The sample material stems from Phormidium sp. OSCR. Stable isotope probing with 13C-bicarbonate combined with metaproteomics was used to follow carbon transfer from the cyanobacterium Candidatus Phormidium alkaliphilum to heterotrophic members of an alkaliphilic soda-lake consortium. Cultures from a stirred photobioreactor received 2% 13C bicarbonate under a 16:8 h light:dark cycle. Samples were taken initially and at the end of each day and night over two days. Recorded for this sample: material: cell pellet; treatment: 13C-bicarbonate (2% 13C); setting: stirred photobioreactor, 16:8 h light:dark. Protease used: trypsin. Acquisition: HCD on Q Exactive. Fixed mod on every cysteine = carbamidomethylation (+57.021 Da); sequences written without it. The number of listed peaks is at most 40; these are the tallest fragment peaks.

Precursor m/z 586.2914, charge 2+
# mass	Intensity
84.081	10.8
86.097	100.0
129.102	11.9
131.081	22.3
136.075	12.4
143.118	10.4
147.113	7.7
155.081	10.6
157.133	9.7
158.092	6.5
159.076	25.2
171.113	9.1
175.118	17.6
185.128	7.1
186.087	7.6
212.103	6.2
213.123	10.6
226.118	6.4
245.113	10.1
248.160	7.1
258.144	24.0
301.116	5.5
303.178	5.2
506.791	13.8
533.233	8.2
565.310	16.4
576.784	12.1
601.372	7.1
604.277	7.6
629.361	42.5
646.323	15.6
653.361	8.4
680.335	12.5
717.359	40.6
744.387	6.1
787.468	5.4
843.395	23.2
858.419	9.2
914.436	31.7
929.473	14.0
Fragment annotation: y1 +R (175.118), y4 +NLY (565.310), y5 +D (680.335), y6 +Y (843.395), y7 +A (914.436), b2 +SA (159.076), b3 +V (258.144), y1-NH3 (158.092), a2 (131.081), AV-CO internal (143.118), AV internal (171.113), imm L/I (86.097), imm Y (136.075)
Putative IDs:
  SAVAYDNLYR: 99%
Error: +1.1 ppm
Matched intensity: 50%
Cleavages seen: 6 of 9
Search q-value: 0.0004
Neutral mass: 1170.568 Da